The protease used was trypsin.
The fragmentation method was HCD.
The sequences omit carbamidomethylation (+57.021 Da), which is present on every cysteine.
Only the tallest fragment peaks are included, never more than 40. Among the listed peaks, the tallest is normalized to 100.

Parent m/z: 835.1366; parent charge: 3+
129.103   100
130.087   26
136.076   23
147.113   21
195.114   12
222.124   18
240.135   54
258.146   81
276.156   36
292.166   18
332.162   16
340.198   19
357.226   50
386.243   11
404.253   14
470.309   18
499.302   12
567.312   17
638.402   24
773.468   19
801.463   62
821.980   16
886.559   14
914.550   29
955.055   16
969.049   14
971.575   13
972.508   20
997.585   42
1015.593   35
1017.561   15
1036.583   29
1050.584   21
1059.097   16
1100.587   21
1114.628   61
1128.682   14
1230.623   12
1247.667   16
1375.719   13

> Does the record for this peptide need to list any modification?
No reportable modification.

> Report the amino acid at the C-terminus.
Residue: lysine (K).

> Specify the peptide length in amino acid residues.
20 residues.

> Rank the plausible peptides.
ISRLPAYLTIQMVRFFYKEK, 0.99

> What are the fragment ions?
129.103 (y1-H2O); 130.087 (y1-NH3); 136.076 (immonium Y); 147.113 (y1); 258.146 (y2-H2O); 276.156 (y2); 292.166 (internal-YK); 332.162 (internal-PAY); 340.198 (b3-NH3); 357.226 (b3); 386.243 (y3-H2O); 404.253 (y3); 470.309 (b4); 499.302 (b9-H2O 2+); 567.312 (y4); 638.402 (b6); 773.468 (a7); 801.463 (b7); 821.980 (b14 2+); 886.559 (a8); 914.550 (b8); 969.049 (b16 2+); 997.585 (b9-H2O); 1015.593 (b9); 1017.561 (y7); 1050.584 (b17 2+); 1114.628 (b18 2+); 1128.682 (b10); 1247.667 (y9); 1375.719 (y10)